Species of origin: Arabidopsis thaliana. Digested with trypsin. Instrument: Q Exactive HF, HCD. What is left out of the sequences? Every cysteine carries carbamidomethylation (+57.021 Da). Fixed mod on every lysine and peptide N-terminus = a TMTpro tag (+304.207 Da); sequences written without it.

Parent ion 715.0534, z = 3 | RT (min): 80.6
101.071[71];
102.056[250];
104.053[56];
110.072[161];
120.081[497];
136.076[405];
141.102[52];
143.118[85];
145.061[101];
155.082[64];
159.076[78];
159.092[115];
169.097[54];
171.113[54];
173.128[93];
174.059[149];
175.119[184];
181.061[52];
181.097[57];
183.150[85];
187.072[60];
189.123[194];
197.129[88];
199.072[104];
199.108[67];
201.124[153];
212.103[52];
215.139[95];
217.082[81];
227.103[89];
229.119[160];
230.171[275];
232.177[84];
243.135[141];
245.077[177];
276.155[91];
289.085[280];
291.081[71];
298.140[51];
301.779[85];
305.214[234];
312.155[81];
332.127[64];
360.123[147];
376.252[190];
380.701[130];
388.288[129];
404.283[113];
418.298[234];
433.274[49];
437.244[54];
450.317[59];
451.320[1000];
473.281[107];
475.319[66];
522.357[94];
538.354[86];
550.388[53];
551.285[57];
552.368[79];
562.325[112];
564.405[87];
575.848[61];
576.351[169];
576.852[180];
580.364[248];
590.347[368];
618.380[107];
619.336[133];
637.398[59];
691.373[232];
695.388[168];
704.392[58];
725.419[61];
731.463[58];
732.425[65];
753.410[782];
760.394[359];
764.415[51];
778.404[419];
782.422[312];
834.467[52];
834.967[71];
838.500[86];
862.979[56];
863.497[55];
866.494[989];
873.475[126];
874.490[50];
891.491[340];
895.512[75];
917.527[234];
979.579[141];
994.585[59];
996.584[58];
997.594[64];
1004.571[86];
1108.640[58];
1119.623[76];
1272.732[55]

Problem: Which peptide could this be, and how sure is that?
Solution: AWESLLDELSDEK (near certain, 99%)

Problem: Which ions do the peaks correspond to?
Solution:
y1 451.32
y2 580.36
y3 695.39
y4 782.42
y5 895.51
b1 376.25
b2 562.33
b3 691.37
b4 778.40
b5 891.49
b6 1004.57
y4-H2O 764.42
b4-H2O 760.39
b5-H2O 873.48
a5 863.50
imm E 102.06
imm W 159.09
whole tag 305.21

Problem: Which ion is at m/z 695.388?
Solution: Ion: y3. m/z: 695.388. Corresponds to the last 3 residues (DEK), charge 1+.